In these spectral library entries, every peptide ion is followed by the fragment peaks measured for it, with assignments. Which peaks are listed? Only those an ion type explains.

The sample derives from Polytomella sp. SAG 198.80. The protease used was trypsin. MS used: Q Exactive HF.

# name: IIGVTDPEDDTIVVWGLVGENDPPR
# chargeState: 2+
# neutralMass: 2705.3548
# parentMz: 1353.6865
Mass  Height  annotation
175.119  2  y(1)
199.181  2  a(2)
227.176  2  b(2)
258.145  1  int. GVT
284.197  4  b(3)
342.129  3  int. DPE
351.213  3  y(3)-18
369.224  64  y(3)
373.172  2  int. GVTD
457.155  10  int. DPED
558.204  5  int. PEDDT
599.344  2  b(6)
671.291  6  int. PEDDTI
784.356  26  y(7)
883.426  8  y(8)
996.506  9  y(9)
1053.529  64  y(10)
1239.608  100  y(11)
1338.670  94  y(12)
1437.736  56  y(13)
How sure: 0.99

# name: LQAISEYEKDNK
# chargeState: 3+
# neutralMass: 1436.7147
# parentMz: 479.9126
Mass  Height  annotation
129.102  7  y(1)-18
136.076  5  immonium Y
242.150  6  b(2)
261.156  9  y(2)
376.181  6  y(3)
504.278  13  y(4)
506.731  17  y(8)^2
536.235  5  int. YEKD
615.307  4  y(5)-18
633.322  13  y(5)
654.315  5  y(11)-17^2
779.353  8  y(6)-17
796.380  39  y(6)
925.422  15  y(7)
994.441  17  y(8)-18
1012.458  100  y(8)
How sure: 0.99

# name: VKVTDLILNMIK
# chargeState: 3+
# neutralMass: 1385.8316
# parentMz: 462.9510
Mass  Height  annotation
129.102  9  y(1)-18
130.086  2  y(1)-17
147.112  8  y(1)
201.123  2  int. VT
218.096  4  int. NM-28
228.134  20  int. LN
228.172  3  b(2)
246.090  5  int. NM
260.197  13  y(2)
316.149  7  int. VTD
341.218  5  int. ILN
359.174  29  int. LNM
391.238  15  y(3)
488.251  8  y(4)-17
505.279  48  y(4)
543.313  20  b(5)
618.365  100  y(5)
656.395  43  b(6)
How sure: 0.99

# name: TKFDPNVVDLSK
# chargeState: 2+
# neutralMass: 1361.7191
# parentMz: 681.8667
Mass  Height  annotation
129.102  22  y(1)-18
147.113  5  y(1)
230.150  6  b(2)
311.171  7  int. PNV
347.229  5  y(3)
462.253  10  y(4)
492.242  5  b(4)
525.269  16  int. PNVVD
561.326  8  y(5)
631.346  5  y(11)^2
871.483  100  y(8)
986.509  29  y(9)
1133.574  56  y(10)
How sure: 0.99

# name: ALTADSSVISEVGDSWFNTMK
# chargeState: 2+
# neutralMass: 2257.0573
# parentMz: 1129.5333
Mass  Height  annotation
157.133  2  a(2)
185.128  2  b(2)
268.165  5  b(3)-18
278.154  1  y(2)
286.175  3  b(3)
288.119  4  int. TAD
339.203  3  b(4)-18
375.153  2  int. TADS
379.200  4  y(3)
454.226  3  b(5)-18
493.242  20  y(4)
541.259  4  b(6)-18
559.278  4  b(6)
628.297  6  b(7)-18
640.309  35  y(5)
646.304  5  b(7)
727.358  7  b(8)-18
745.378  9  b(8)
826.383  12  y(6)
913.420  51  y(7)
1085.474  92  y(9)
1184.523  33  y(10)
1313.576  41  y(11)
1400.605  100  y(12)
1513.695  88  y(13)
How sure: 0.99

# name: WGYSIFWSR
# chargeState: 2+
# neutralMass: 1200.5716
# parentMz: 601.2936
Mass  Height  annotation
120.081  7  immonium F
136.076  7  immonium Y
159.091  13  immonium W
175.119  8  y(1)
244.109  4  b(2)
448.229  9  y(3)
595.294  41  y(4)
708.381  10  y(5)
795.413  63  y(6)
958.474  31  y(7)
1015.490  100  y(8)
How sure: 0.99